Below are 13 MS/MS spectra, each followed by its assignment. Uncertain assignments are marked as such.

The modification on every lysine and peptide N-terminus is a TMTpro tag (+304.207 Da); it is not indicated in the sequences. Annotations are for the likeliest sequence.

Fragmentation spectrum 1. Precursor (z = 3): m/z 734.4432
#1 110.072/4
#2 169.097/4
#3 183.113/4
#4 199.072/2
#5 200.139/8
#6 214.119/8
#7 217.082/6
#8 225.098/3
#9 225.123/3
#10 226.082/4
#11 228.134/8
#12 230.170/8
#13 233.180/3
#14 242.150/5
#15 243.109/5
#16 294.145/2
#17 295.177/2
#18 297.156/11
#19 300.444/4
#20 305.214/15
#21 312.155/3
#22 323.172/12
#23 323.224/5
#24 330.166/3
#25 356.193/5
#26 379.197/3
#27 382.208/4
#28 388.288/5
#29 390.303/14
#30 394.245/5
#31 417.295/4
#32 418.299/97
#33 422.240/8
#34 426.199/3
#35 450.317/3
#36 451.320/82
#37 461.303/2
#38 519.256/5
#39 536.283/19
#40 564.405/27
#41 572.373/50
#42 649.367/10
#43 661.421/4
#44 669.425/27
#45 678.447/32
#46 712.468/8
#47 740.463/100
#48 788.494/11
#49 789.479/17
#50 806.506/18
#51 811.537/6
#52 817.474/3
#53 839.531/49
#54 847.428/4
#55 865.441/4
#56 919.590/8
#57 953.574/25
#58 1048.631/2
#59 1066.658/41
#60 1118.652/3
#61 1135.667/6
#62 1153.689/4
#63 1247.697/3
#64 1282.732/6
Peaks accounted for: internal PA (169.097), internal SE-H2O (199.072), internal NL-CO (200.139), internal VN (214.119), internal SE (217.082), internal NL (228.134), internal IQ (242.150), internal QN (243.109), intact tag (305.214), internal LSE-H2O (312.155), internal PGPA (323.172), internal LSE (330.166), internal IQN (356.193), internal PAVN (382.208), a1 (390.303), b1 (418.299), internal PGPAV (422.240), y1 (451.320), internal PGPAVN (536.283), y2 (564.405), b3 (572.373), y3-NH3 (661.421), b4 (669.425), y3 (678.447), a5 (712.468), b5 (740.463), y4-H2O (788.494), y4-NH3 (789.479), y4 (806.506), a6 (811.537), b6 (839.531), y5 (919.590), b7 (953.574), y6 (1048.631), b8 (1066.658), y7 (1135.667), b9 (1153.689), b10 (1282.732)
Peptide: LPGPAVNLSEIQNIK, very high, 99%

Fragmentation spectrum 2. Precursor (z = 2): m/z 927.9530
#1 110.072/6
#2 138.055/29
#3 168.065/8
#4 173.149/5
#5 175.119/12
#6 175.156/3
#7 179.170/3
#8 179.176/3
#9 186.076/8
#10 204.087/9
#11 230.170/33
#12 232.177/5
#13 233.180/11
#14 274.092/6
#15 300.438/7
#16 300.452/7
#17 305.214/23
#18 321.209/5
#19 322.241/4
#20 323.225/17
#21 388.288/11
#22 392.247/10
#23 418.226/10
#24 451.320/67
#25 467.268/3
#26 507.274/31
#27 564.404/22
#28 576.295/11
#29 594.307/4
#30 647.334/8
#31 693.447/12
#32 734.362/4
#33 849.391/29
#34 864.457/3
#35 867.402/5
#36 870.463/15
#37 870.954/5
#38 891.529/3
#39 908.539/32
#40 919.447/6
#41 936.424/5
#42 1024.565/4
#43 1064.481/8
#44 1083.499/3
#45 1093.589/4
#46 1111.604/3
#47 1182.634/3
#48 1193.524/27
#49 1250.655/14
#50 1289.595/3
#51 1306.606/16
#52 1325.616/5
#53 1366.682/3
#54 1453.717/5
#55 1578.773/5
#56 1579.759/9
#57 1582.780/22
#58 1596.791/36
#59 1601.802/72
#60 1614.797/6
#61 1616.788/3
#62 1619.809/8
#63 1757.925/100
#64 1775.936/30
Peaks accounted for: intact tag (305.214), b1 (392.247), y1 (451.320), b2 (507.274), y2 (564.404), b3-H2O (576.295), b3 (594.307), b4-H2O (647.334), y3 (693.447), b5-H3PO4 (734.362), b6-H3PO4 (849.391), y5 (908.539), prec-NH3^2 (919.447), b7-H3PO4 (936.424), b8-H3PO4 (1064.481), b9-H3PO4 (1193.524), y9-H3PO4 (1250.655), b10-H3PO4 (1306.606)
Peptide: SDSAS[Phospho]DSQEIK, high, 85%; else SDS[Phospho]ASDSQEIK, very low, 10%; else SDSASDS[Phospho]QEIK, very low, 5%

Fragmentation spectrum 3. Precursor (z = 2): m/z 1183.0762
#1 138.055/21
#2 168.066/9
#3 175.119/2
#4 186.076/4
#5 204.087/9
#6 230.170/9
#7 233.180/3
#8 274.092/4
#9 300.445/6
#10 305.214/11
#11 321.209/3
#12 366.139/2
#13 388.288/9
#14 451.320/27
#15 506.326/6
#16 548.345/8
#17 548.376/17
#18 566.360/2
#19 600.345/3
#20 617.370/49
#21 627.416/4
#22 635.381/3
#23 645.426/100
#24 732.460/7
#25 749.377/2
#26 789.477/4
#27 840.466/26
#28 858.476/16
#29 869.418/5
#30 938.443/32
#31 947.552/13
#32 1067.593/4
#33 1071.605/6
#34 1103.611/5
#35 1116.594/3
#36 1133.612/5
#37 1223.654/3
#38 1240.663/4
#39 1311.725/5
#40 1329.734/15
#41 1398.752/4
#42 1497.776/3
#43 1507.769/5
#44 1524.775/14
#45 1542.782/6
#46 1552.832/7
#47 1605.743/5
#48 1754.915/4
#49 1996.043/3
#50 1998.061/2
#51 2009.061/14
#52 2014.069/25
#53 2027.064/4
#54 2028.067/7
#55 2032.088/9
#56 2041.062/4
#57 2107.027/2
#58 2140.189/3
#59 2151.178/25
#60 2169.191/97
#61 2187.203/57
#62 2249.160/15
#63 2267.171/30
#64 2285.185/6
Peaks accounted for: intact tag (305.214), y1 (451.320), b2 (548.345), y2 (548.376), b3-H3PO4 (617.370), y3-H2O (627.416), y3 (645.426), y4 (732.460), y5 (789.477), b5 (869.418), b6-H3PO4 (938.443), y7 (947.552), y9-NH3 (1116.594), y9 (1133.612), y11-H2O (1311.725), y11 (1329.734), y12-H3PO4 (1398.752), y14-H3PO4 (1552.832)
Peptide: SRS[Phospho]PGS[Phospho]PVGEGTGSPPK, very high, 98%

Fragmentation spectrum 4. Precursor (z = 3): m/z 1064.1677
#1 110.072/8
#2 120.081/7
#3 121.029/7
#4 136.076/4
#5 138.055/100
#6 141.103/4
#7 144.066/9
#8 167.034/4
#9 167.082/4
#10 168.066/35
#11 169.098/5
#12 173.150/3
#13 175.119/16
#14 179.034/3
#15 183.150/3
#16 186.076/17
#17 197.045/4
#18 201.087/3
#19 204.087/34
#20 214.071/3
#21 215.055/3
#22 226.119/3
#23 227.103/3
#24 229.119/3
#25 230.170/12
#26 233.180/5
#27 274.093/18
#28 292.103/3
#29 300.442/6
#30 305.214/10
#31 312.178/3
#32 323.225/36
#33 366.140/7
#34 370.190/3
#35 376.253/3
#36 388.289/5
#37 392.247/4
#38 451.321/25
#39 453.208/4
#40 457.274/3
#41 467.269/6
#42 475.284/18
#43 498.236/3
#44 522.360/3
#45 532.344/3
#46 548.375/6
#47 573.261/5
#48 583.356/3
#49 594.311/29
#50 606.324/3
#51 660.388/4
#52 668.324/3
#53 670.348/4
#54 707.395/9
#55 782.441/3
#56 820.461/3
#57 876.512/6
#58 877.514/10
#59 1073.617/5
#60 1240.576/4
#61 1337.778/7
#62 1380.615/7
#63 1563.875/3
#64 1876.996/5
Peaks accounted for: H immonium (110.072), y1 (175.119), intact tag (305.214), y2 (312.178), b1 (392.247), b2-H3PO4 (475.284), b2 (573.261), y5 (594.311), y6 (707.395), b9 (1240.576), y12 (1380.615)
Peptide: ST[Phospho]PPSSAIDIDATGLDAEENDIPANHR, high, 85%; else something else, very low, 15%

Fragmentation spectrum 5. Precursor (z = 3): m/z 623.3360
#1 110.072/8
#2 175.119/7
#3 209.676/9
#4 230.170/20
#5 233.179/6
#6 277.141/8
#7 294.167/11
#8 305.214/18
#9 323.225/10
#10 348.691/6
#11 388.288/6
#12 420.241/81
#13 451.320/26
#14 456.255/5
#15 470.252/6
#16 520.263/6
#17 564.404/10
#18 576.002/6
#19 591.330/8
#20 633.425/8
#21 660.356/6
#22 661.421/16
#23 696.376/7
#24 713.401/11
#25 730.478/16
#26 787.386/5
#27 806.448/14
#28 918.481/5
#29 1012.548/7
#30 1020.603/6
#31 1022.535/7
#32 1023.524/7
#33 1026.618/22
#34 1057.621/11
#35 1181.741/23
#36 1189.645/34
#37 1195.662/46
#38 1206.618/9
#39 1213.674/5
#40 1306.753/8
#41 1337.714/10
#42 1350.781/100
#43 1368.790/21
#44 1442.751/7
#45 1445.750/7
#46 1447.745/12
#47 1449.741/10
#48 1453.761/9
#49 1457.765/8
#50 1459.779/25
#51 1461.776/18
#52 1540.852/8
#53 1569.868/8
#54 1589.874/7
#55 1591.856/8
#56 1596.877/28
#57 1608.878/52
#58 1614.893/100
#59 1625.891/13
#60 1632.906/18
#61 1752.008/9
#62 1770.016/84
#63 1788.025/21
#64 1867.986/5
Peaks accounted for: H immonium (110.072), intact tag (305.214), b3-NH3^2 (348.691), b1 (420.241), y1 (451.320), y5-H2O^2 (456.255), b5^2 (470.252), internal HRPE (520.263), y2 (564.404), y3-H3PO4 (633.425), b9-H3PO4^2 (660.356), b3-NH3 (696.376), b3 (713.401), y4-H3PO4 (730.478), b6-H2O (1022.535), b6-NH3 (1023.524), y7-H3PO4 (1057.621), b8-H3PO4 (1206.618), y9-H3PO4 (1350.781), prec (1867.986)
Peptide: DHRPETPS[Phospho]IK, high, 95%

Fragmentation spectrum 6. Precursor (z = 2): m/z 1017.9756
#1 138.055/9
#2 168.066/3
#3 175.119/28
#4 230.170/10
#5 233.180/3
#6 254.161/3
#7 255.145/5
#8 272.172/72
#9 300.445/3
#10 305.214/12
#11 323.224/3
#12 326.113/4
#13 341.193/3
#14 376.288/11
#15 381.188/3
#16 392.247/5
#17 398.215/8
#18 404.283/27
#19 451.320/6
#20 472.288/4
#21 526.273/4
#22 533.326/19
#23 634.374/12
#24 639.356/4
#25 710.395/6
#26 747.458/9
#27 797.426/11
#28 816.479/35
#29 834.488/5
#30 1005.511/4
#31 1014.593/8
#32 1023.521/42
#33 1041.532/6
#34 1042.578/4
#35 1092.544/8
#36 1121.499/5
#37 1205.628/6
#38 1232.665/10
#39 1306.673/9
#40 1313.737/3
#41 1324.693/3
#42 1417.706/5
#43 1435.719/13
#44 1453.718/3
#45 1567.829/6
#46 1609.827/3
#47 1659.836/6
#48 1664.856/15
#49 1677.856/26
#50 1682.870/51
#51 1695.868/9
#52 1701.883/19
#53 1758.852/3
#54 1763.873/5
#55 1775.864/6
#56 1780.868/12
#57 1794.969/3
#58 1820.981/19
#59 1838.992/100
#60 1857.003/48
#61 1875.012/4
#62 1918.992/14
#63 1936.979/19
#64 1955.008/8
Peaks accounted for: y1 (175.119), y2-H2O (254.161), y2-NH3 (255.145), y2 (272.172), intact tag (305.214), y3-H3PO4 (341.193), a1 (376.288), y4-H3PO4 (398.215), b1 (404.283), y5-H3PO4 (526.273), b2 (533.326), b3 (634.374), y6-H3PO4 (639.356), y7-H3PO4 (710.395), b4 (747.458), y8-H3PO4 (797.426), b5-H3PO4 (816.479), y10-H3PO4 (1023.521), b7-H3PO4 (1042.578), y10 (1121.499), b10-H3PO4 (1313.737)
Peptide: VETLS[Phospho]PESALQGS[Phospho]PR, very high, 99%

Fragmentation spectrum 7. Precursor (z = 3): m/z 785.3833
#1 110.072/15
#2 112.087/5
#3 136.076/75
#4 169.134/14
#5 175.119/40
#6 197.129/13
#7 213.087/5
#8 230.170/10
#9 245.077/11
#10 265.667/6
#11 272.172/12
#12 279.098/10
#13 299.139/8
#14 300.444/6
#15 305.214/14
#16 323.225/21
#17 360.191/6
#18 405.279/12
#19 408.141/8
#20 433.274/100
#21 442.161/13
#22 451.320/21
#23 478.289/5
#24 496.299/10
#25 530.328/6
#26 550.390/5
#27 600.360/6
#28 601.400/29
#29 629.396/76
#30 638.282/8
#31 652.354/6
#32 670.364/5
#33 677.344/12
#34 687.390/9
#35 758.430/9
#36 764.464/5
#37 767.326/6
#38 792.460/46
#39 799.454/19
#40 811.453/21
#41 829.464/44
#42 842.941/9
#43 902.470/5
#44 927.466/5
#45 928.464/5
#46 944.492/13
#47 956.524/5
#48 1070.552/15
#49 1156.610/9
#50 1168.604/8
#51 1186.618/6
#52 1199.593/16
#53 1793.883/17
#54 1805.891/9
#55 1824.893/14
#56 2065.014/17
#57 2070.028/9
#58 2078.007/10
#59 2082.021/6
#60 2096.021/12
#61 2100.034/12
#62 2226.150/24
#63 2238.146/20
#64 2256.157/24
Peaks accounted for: R-NH3 immonium (112.087), Y immonium (136.076), internal PV-CO (169.134), y1 (175.119), internal PV (197.129), internal DE (245.077), internal YD (279.098), intact tag (305.214), internal PVY (360.191), a1 (405.279), internal YDE (408.141), b1 (433.274), internal YYD (442.161), b2 (530.328), y5-H3PO4 (600.360), a3 (601.400), b3 (629.396), internal PVYYD (638.282), y6-H3PO4 (687.390), y7-H3PO4 (758.430), a4 (764.464), internal PVYYDE (767.326), b4 (792.460), y8-H3PO4 (829.464), y9-H3PO4 (944.492), b6 (1070.552), y11-H3PO4 (1186.618), b7 (1199.593)
Peptide: QPVYYDELDAASSS[Phospho]LRR, low, 55%; else QPVYYDELDAASS[Phospho]SLRR, very low, 35%; else QPVYYDELDAAS[Phospho]SSLRR, very low, 5%

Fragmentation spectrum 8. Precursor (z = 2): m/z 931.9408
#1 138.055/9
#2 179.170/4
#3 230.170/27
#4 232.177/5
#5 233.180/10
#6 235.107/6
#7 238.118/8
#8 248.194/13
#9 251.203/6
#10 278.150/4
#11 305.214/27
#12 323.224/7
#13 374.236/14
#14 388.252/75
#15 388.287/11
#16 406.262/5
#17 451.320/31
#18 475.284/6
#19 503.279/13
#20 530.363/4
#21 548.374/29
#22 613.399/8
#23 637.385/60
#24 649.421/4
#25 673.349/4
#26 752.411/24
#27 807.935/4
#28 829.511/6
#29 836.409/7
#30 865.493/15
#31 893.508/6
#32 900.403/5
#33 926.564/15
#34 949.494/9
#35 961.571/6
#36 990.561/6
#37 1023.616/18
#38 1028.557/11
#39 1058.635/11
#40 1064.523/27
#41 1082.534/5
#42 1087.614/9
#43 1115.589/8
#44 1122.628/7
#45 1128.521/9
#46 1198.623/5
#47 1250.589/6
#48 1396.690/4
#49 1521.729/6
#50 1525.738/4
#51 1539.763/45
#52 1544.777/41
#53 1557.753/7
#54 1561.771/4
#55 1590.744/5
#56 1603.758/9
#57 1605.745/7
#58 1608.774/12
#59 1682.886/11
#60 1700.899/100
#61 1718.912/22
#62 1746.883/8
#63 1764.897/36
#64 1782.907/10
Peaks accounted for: intact tag (305.214), y1 (451.320), b2-H3PO4 (503.279), y3 (637.385), y4 (752.411), y5 (865.493), b5-H3PO4 (900.403), y6 (1028.557), y7 (1115.589), b7-H3PO4 (1128.521), y8-CH4SO (1198.623)
Peptide: S[Phospho]EM[Oxidation]SYIDGEK, very high, 99%

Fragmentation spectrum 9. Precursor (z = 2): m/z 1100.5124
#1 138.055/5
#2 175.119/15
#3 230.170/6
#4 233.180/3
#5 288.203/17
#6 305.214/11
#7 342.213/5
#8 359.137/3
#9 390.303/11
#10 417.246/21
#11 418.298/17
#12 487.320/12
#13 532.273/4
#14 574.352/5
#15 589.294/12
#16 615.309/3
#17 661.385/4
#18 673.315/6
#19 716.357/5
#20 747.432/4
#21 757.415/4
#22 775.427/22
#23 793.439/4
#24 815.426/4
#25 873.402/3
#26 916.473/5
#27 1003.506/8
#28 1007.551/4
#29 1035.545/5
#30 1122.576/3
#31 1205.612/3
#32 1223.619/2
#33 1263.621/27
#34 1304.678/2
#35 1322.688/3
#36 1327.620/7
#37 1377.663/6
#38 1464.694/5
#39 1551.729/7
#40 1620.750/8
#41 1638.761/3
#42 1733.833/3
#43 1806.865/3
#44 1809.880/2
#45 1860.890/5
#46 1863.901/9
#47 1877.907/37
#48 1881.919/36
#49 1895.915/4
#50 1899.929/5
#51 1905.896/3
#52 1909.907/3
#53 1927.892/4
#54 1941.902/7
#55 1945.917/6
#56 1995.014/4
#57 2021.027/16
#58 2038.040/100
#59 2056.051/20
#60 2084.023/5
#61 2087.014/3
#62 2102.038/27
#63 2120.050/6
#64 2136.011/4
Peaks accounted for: y1 (175.119), y2 (288.203), intact tag (305.214), a1 (390.303), y3 (417.246), b1 (418.298), b2-H3PO4 (487.320), y4 (532.273), b3-H3PO4 (574.352), y5-CH4SO (615.309), b4-H3PO4 (661.385), y6-CH4SO (716.357), b5-H3PO4 (775.427), y7-CH4SO (815.426), b5 (873.402), y8-CH4SO (916.473), y9-CH4SO (1003.506), b7-H3PO4 (1035.545), b8-H3PO4 (1122.576), b9-H3PO4 (1223.619), y11-CH4SO (1263.621), b10-H3PO4 (1322.688), y11 (1327.620), y12-CH4SO (1377.663), y13-CH4SO (1464.694), y14-CH4SO (1551.729)
Peptide: IS[Phospho]SSNPYSTVTM[Oxidation]DELR, moderate, 70%; else ISS[Phospho]SNPYSTVTM[Oxidation]DELR, very low, 20%; else ISSS[Phospho]NPYSTVTM[Oxidation]DELR, very low, 10%

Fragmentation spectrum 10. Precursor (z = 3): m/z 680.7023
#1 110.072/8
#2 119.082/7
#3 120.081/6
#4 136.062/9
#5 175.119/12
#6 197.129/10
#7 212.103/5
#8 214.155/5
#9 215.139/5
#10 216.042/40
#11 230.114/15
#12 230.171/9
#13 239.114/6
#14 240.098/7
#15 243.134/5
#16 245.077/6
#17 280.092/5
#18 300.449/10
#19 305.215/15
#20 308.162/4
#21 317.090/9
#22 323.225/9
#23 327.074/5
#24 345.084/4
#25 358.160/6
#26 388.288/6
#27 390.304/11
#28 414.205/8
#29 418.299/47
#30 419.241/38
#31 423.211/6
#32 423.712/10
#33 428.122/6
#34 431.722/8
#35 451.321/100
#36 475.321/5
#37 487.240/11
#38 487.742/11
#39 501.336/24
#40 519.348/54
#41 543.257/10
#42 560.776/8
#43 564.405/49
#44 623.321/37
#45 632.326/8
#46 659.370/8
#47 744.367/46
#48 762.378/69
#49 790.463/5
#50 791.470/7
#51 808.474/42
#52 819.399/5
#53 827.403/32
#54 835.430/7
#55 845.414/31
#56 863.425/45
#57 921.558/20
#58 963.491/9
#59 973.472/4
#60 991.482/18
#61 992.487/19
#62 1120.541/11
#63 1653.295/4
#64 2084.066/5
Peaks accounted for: internal TQ-H2O (212.103), internal LE-CO (215.139), Y(ph) immonium (216.042), internal TQ (230.114), internal LE (243.134), internal ED (245.077), intact tag (305.215), internal TY[Phospho]-CO (317.090), internal TY[Phospho]-H2O (327.074), internal TY[Phospho] (345.084), internal LED (358.160), a1 (390.304), b1 (418.299), y1 (451.321), b2-H2O (501.336), b2 (519.348), y2 (564.405), b3-H2O (744.367), b3 (762.378), y4-H2O (790.463), y4 (808.474), a4 (835.430), b4-H2O (845.414), b4 (863.425), y5 (921.558), a5 (963.491), b5-H2O (973.472), b5 (991.482), b5 isotope (992.487)
Peptide: LTY[Phospho]TQQLEDLK, very high, 99%

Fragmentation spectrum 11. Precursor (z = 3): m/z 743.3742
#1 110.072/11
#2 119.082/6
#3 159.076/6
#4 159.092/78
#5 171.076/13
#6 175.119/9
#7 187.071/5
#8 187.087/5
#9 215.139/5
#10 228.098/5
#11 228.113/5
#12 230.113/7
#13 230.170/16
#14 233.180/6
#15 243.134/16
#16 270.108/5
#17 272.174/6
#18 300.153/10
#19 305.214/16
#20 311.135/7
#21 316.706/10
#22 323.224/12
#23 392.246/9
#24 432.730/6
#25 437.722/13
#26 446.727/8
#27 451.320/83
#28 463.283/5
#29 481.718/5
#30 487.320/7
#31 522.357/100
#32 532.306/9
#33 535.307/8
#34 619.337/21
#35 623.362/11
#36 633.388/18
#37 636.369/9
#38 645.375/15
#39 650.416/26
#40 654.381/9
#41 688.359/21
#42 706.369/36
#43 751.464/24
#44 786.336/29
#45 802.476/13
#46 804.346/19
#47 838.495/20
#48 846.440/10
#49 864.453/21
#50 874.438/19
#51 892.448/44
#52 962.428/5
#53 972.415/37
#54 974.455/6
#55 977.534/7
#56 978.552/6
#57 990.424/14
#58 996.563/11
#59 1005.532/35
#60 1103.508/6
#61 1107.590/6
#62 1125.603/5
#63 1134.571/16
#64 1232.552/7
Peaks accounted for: internal GT (159.076), W immonium (159.092), internal EG (187.071), internal LE-CO (215.139), internal TQ (230.113), internal LE (243.134), internal LEG (300.153), intact tag (305.214), b1 (392.246), y1 (451.320), b2 (463.283), y2 (522.357), b3-H3PO4 (532.306), b4-H3PO4 (619.337), y3-NH3 (633.388), y3 (650.416), b5-H3PO4 (706.369), y4 (751.464), b5-H2O (786.336), b5 (804.346), y5 (838.495), b6-H3PO4 (892.448), a6 (962.428), b6-H2O (972.415), y7-H2O (978.552), b6 (990.424), y7 (996.563), b7-H3PO4 (1005.532), b7 (1103.508), y8-H2O (1107.590), y8 (1125.603), b8-H3PO4 (1134.571), b8 (1232.552)
Peptide: SAS[Phospho]SSWLEGTSTQAK, high, 90%; else SASS[Phospho]SWLEGTSTQAK, very low, 10%

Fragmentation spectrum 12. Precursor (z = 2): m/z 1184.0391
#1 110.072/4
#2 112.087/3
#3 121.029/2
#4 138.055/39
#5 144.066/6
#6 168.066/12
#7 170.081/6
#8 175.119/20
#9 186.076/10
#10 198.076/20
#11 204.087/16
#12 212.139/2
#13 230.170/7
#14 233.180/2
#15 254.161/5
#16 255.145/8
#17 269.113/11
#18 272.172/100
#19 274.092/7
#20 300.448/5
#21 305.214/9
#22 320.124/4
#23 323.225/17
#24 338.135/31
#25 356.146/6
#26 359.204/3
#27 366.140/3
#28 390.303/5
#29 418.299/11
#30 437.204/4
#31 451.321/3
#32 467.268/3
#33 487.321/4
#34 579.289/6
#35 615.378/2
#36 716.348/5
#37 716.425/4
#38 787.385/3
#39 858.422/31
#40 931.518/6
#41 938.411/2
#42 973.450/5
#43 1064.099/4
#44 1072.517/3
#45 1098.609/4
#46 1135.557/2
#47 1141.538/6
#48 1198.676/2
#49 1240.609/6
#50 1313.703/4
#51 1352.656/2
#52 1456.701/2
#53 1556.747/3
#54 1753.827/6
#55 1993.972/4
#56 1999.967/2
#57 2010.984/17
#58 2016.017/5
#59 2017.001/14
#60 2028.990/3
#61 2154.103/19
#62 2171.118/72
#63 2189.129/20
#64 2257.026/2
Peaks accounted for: H immonium (110.072), R-NH3 immonium (112.087), y1 (175.119), y2-H2O (254.161), y2-NH3 (255.145), y2 (272.172), intact tag (305.214), y3 (359.204), internal VS[Phospho]V (366.140), a1 (390.303), b1 (418.299), b2-H3PO4 (487.321), y5 (579.289), b3-H3PO4 (615.378), y6 (716.348), b4-H3PO4 (716.425), y7 (787.385), y8 (858.422), b6-H3PO4 (931.518), y9 (973.450), y10 (1072.517), y11-H3PO4 (1141.538), y12-H3PO4 (1240.609), y15-H3PO4 (1556.747)
Peptide: IS[Phospho]QTSQVS[Phospho]VDAAHGYSPR, very high, 98%

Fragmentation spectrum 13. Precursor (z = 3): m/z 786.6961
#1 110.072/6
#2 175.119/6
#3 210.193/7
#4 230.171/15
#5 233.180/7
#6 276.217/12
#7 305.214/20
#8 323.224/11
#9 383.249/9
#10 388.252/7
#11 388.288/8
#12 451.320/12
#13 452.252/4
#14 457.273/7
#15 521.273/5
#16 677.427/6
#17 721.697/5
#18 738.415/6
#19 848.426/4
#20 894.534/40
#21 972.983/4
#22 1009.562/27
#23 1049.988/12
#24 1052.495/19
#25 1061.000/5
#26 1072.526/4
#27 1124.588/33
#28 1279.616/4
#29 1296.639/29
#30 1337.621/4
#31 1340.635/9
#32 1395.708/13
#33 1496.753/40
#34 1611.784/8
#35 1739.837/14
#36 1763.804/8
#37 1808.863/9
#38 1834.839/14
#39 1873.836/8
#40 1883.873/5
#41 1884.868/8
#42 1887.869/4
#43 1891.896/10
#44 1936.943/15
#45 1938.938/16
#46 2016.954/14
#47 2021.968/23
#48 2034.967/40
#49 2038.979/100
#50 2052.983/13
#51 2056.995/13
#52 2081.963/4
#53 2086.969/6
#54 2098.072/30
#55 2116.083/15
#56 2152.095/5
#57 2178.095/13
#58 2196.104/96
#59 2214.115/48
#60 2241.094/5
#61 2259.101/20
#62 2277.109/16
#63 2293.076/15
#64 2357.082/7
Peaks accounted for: intact tag (305.214), y4^2 (383.249), y1 (451.320), b1 (452.252), b2-H3PO4 (521.273), y3-NH3 (677.427), y5 (894.534), y6 (1009.562), y7 (1124.588), y9-NH3 (1279.616), y9 (1296.639), y10 (1395.708), y11 (1496.753), y12 (1611.784), y14 (1739.837), y15-H3PO4 (1808.863)
Peptide: M[Oxidation]S[Phospho]GADTVGDDDEASRK, high, 95%

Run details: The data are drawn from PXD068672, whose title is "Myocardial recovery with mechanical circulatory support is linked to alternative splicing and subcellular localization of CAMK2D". Sample source (organism): Homo sapiens. Proteolytic enzyme: trypsin. What were the spectra measured on? Q Exactive HF-X. Peaks come from MaxQuant's processed lists, in which most multiply charged fragments are given as 1+.